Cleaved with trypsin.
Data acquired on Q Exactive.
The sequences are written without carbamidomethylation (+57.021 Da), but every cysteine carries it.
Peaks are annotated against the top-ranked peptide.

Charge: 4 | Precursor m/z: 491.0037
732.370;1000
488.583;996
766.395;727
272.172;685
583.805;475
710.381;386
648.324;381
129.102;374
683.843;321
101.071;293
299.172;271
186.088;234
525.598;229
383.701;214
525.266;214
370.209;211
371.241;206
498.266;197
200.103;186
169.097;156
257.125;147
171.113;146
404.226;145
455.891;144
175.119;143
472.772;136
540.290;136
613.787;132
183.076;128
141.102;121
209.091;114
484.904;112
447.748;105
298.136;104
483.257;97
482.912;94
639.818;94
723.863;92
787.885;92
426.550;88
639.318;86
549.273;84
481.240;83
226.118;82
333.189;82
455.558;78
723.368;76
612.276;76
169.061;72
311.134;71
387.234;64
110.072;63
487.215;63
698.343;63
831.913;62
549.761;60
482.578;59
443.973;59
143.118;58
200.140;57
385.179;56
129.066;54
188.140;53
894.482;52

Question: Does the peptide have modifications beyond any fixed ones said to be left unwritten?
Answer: Modifications to report: none.

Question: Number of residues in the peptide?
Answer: A total of 19 residues.

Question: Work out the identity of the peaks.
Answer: y1 +R at 175.119; y3 +AS at 333.189; y4 +A at 404.226; y7 +PQH at 766.395; y7^2+ at 383.701; y8 +K at 894.482; y8^2+ at 447.748; y10^2+ +NA at 540.290; y11^2+ +S at 583.805; y12^2+ +E at 648.324; y13^2+ +A at 683.843; y14^2+ +P at 732.370; y14^3+ at 488.583; y16^2+ +AQ at 831.913; b2 +LG at 171.113; b3 +Q at 299.172; b4 +A at 370.209; b5 +Q at 498.266; y12-H2O^2+ at 639.318; y12-NH3^2+ at 639.818; y14-H2O^2+ at 723.368; y14-NH3^2+ at 723.863; y15-NH3^2+ at 787.885; b5-NH3 at 481.240; a2 at 143.118; PA-CO internal at 141.102; PA internal at 169.097; GQ internal at 186.088; QA internal at 200.103; AK internal at 200.140; QP internal at 226.118; GQA internal at 257.125; Imm-Q at 101.071; Imm-H at 110.072

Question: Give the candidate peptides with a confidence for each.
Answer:
1. LGQAQPAESNAKPQHAASR	secure, 99%

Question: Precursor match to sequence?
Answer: The theoretical value, m/z 491.0041, yields a relative error of -0.9 ppm.

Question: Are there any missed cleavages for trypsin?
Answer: None present.

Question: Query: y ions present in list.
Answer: y1, y3, y4, y7, y8, y10, y11, y12, y13, y14 and y16.

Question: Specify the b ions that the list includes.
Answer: b2, b3, b4 and b5.